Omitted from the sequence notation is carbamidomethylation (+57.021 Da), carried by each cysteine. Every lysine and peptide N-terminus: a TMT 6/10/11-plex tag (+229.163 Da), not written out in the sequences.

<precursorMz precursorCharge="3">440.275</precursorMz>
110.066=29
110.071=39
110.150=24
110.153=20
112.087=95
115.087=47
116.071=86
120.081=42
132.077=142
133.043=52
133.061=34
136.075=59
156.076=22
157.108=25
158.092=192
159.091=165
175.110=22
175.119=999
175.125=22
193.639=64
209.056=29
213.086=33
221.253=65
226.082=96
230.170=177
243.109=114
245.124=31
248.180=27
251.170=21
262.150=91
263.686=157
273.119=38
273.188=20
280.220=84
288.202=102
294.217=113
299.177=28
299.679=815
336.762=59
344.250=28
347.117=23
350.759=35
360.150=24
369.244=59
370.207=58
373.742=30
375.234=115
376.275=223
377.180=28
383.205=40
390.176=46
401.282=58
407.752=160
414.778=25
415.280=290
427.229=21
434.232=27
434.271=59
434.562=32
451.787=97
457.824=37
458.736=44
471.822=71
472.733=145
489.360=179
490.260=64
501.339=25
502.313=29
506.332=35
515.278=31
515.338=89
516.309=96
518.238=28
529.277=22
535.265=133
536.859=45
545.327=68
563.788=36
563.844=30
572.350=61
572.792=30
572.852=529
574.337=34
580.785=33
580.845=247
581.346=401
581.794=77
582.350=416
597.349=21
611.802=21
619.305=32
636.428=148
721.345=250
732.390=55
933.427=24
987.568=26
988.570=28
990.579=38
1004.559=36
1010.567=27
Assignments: 175.119 (y1 +R) | 377.180 (y3 +SD) | 490.260 (y4 +I) | 619.305 (y5 +E) | 732.390 (y6 +I) | 294.217 (b1++ +K) | 350.759 (b2++ +I) | 415.280 (b3++ +E) | 471.822 (b4++ +I) | 515.338 (b5++ +S) | 572.852 (b6++ +D) | 157.108 (y1-H2O) | 158.092 (y1-NH3) | 273.119 (y2-NH3) | 360.150 (y3-NH3) | 506.332 (b5-H2O++) | 563.844 (b6-H2O++) | 434.271 (precursor-H2O+++) | 112.087 (imm(R-NH3)) | 230.170 (tag ion)
Rank 1: KIEISDR (confident, 99%)
Molecular formula: C52[13C]8H105N13[15N]2O17
Backbone bonds with an ion: 6 of 6
Precursor neutral mass: 1317.803 Da
Order not fixed by the main ion series: none

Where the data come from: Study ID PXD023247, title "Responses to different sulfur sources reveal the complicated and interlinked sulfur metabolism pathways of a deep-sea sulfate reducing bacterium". Sample species: Oceanidesulfovibrio marinus. Protein cleavage by trypsin. Tandem mass spectra were obtained on Q Exactive Plus by means of HCD fragmentation.